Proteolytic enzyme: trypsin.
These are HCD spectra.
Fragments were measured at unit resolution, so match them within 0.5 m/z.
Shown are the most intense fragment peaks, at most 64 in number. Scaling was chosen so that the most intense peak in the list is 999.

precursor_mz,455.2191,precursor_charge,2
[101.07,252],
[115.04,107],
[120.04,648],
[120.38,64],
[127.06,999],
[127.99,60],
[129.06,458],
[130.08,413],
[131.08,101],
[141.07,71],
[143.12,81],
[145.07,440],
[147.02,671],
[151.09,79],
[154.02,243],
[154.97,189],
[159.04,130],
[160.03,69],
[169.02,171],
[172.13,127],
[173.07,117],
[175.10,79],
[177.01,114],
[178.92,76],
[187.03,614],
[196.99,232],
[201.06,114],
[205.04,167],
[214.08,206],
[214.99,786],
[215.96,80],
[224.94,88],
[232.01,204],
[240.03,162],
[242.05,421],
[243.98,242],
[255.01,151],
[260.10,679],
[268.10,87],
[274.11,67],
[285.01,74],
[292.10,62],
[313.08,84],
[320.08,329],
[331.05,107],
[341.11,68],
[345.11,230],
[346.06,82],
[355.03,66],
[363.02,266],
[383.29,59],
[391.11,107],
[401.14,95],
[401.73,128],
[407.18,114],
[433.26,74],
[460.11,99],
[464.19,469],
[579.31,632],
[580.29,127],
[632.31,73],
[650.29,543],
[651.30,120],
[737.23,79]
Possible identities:
1. [Carbamidomethyl]-DSADGFLK: 70%
2. D[Carbamidomethyl]SADGFLK: 15%
Explained peaks for the first candidate:
  260.10 y2
  147.02 y1
  120.04 F immonium
  579.31 y5
  650.29 y6
  464.19 y4
  129.06 y1-H2O
  145.07 a1
  242.05 b2-H2O or y2-H2O
  232.01 a2
  580.29 y5 13C
  651.30 y6 13C
  407.18 y3
  331.05 b3
  313.08 b3-H2O
  737.23 y7